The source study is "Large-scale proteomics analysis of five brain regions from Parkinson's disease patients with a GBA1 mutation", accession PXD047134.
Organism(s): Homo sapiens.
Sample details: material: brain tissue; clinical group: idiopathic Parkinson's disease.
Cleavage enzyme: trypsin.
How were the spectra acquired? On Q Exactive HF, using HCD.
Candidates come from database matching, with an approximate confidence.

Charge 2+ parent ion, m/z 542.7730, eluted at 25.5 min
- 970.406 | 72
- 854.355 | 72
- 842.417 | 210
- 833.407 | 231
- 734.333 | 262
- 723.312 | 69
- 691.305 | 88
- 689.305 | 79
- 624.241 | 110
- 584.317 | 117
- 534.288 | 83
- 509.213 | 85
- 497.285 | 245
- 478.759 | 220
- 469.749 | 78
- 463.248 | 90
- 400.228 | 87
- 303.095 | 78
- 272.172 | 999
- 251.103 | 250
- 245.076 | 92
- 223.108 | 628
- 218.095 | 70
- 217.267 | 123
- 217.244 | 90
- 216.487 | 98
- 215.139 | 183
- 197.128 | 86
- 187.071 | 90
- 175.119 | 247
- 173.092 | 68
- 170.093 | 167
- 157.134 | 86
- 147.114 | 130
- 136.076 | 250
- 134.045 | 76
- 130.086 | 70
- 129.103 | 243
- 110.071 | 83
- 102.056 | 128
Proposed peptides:
1. ELGSNSPPQR (almost certain, 99%)
Mods: none
Matched intensity: 19%
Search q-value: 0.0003
Species: Homo sapiens
Precursor neutral mass: 1083.531 Da
Ion assignments: a1 (102.056) | y1 (175.119) | a2 (215.139) | y3 (400.228) | y4 (497.285) | y5 (584.317) | y8 (842.417)